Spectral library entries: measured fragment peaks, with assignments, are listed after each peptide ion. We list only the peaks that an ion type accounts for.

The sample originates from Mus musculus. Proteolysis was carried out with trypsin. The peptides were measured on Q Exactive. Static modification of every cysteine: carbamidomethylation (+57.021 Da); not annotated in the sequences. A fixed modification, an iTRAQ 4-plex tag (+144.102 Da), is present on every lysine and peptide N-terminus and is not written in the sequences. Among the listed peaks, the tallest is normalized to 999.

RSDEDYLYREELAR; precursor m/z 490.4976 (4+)
102.0550 110 Imm-E
112.0870 86 Imm-R-17
136.0760 896 Imm-Y
145.1080 524 intact tag
158.0920 158 y1-17
175.1190 636 y1
246.1560 145 y2
252.1380 999 b3^2
316.6590 144 b4^2
359.2400 158 y3
374.1730 958 b5^2
455.7040 159 b6^2
468.7480 392 y7^2
486.2440 199 y11^3
488.2830 132 y4
503.2690 100 b3
525.2910 442 y8^2
534.2500 87 b11^3
606.8220 455 y9^2
617.3270 216 y5
664.3380 126 y10^2
728.8580 116 y11^2
730.3100 100 b5-17
747.3400 346 b5
756.4010 129 y6-17
800.8710 93 b11^2
910.4030 181 b6
919.4640 139 y7-17
Conf.: 99%

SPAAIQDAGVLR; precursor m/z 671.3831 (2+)
145.1080 428 intact tag
158.0920 74 y1-17
175.1190 603 y1
204.1450 254 a1
232.1410 393 b1
240.1350 123 PAA internal
271.1760 84 y2-17
288.2030 70 y2
353.2190 68 PAAI internal
372.2370 57 a3
400.2310 178 b3
471.2690 219 b4
515.3300 726 y5
584.3550 68 b5
630.3550 64 y6
758.4180 217 y7
871.4970 162 y8
942.5400 245 y9
1013.5770 150 y10
1110.6281 999 y11
Conf.: 99%

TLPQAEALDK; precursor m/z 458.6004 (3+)
101.0710 51 Imm-Q
102.0550 109 Imm-E
145.1080 285 intact tag
218.1620 57 a1
246.1570 209 b1
291.2150 999 y1
297.1550 52 PQA internal
359.2410 492 b2
406.2420 428 y2
426.1970 35 PQAE internal
519.3260 217 y3
556.3600 51 a4
584.3530 357 b4
590.3630 213 y4
655.3900 167 b5
719.4060 38 y5
784.4340 71 b6
Conf.: 99%